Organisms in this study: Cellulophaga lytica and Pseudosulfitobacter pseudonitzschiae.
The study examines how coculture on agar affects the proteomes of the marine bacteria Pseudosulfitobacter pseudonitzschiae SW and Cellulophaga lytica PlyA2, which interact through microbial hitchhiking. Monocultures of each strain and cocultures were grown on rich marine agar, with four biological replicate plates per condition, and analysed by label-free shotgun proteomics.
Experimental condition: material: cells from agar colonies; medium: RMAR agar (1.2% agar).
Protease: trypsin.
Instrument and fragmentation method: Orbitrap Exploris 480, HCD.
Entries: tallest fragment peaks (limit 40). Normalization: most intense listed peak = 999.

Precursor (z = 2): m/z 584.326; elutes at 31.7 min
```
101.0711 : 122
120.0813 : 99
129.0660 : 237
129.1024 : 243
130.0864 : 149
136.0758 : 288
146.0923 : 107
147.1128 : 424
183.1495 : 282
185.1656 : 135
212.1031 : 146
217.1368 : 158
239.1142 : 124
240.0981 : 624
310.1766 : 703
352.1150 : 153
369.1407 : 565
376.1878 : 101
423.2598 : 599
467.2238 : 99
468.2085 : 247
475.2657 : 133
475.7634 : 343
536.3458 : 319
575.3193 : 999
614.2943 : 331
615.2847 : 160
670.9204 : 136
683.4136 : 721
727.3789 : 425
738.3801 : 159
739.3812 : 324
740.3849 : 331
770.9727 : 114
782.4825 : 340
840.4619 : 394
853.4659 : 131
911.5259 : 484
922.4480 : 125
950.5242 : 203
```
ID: QQEVFILYK [99%]
Chemical formula: C56H86N12O15 | Explained intensity: 73% | Backbone bonds with an ion: 7 of 8 | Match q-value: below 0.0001 | Organism: Cellulophaga lytica | Observed mass: 1166.637 Da | Residues the ladder does not order: none
Annotation:
* 101.0711 = a1
* 120.0813 = imm(F)
* 129.1024 = y1-H2O
* 130.0864 = y1-NH3
* 136.0758 = imm(Y)
* 147.1128 = y1
* 239.1142 = b2-H2O
* 240.0981 = b2-NH3
* 310.1766 = y2
* 369.1407 = b3-NH3
* 376.1878 = internal-EVF
* 423.2598 = y3
* 467.2238 = b4-H2O
* 468.2085 = b4-NH3
* 536.3458 = y4
* 575.3193 = prec-H2O^2
* 614.2943 = b5-H2O
* 615.2847 = b5-NH3
* 683.4136 = y5
* 727.3789 = b6-H2O
* 782.4825 = y6
* 840.4619 = b7-H2O
* 911.5259 = y7